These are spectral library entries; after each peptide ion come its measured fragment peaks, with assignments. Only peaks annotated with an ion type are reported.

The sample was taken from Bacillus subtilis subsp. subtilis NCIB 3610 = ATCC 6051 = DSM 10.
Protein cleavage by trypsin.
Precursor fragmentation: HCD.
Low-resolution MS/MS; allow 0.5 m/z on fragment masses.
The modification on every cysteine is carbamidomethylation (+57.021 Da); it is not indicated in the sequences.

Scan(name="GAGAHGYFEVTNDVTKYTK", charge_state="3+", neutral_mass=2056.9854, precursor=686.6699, mzs=[248.05, 393.18, 394.12, 411.25, 445.88, 451.07, 535.31, 539.30, 614.22, 640.28, 739.27, 761.34, 762.26, 854.32, 855.35, 890.26, 891.35, 968.34, 969.27, 989.27, 990.44, 1069.39, 1070.46], intensities=[264, 120, 362, 320, 145, 188, 161, 267, 340, 456, 227, 437, 130, 273, 114, 999, 295, 327, 200, 400, 162, 326, 123], label=["y_2", "y_3-H2O", "b_5", "y_3", "b_9++", "b_6", "y_9++", "y_4", "b_7", "y_5", "y_6", "b_8", "b_8 isotope", "y_7", "y_7 isotope", "b_9", "b_9 isotope", "y_8", "y_8 isotope", "b_10", "b_10 isotope", "y_9", "y_9 isotope"])
Estimated probability: 0.99

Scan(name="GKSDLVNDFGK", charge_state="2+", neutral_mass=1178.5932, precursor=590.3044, mzs=[204.13, 255.16, 273.19, 351.20, 352.22, 370.18, 388.12, 389.14, 415.17, 448.09, 466.21, 467.14, 473.25, 483.15, 501.13, 572.32, 580.21, 581.53, 600.20, 662.26, 679.26, 680.33, 792.31, 793.32, 829.30, 830.28, 907.38, 908.50, 976.41, 994.42, 995.50], intensities=[383, 138, 122, 714, 80, 59, 185, 34, 113, 51, 250, 38, 84, 51, 105, 109, 514, 342, 102, 36, 436, 101, 312, 96, 127, 35, 292, 90, 133, 999, 431], label=["y_2", "b_3-H2O", "b_3", "y_3", "y_3 isotope", "b_4-H2O", "b_4", "b_4 isotope", "b_8++", "y_4-H2O", "y_4", "y_4 isotope", "a_5", "b_5-H2O", "b_5", "a_6", "y_5", "prec-H2O++", "b_6", "y_6-NH3", "y_6", "y_6 isotope", "y_7", "y_7 isotope", "b_8", "b_8 isotope", "y_8", "y_8 isotope", "b_9", "y_9", "y_9 isotope"])
Estimated probability: 0.99